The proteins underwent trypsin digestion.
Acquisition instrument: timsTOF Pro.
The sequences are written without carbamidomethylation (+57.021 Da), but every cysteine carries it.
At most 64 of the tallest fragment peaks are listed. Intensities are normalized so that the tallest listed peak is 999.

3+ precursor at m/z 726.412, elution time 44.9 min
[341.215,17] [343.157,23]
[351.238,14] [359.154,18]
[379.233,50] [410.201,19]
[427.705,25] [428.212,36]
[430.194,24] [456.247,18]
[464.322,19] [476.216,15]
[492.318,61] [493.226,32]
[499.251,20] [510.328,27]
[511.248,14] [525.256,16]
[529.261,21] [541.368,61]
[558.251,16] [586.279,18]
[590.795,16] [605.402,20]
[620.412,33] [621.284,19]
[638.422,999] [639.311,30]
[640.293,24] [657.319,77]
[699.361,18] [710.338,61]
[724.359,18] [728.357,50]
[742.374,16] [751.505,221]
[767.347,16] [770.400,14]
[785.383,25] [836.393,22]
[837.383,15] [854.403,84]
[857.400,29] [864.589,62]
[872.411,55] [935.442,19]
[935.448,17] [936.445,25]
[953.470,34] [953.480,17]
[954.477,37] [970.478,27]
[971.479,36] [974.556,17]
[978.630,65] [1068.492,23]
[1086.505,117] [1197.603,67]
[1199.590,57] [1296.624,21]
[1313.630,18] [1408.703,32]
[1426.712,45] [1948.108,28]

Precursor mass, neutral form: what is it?
The expression (m/z − 1.00728) × 3 evaluates to 2176.214 Da.

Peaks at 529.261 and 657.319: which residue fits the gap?
Between the peaks lies a gap of 128.058, matching glutamine (Q), for which the residue mass is 128.059.

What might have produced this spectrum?
QTPTTQAGSVDLNLIPPALIK (0.99)

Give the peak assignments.
359.154 is internal GSVD, 379.233 is internal IPPA, 410.201 is b4-H2O, 428.212 is b4, 456.247 is internal DLNL, 492.318 is internal PPALI, 499.251 is internal PTTQA, 511.248 is b5-H2O, 529.261 is b5, 541.368 is y5, 638.422 is y6, 639.311 is b6-H2O, 640.293 is b6-NH3, 657.319 is b6, 728.357 is b7, 751.505 is y7, 785.383 is b8, 854.403 is b9-H2O, 864.589 is y8, 872.411 is b9, 953.470 is b10-H2O, 954.477 is b10-H2O isotope, 971.479 is b10, 974.556 is y19²⁺, 978.630 is y9, 1068.492 is b11-H2O, 1086.505 is b11, 1199.590 is b12, 1313.630 is b13, 1408.703 is b14-H2O, 1426.712 is b14, 1948.108 is y19

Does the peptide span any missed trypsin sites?
No site was missed.

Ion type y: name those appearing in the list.
y5, y6, y7, y8, y9 and y19.

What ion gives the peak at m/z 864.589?
Assignment for m/z 864.589: y8, i.e. the last 8 residues (LIPPALIK), charge 1+.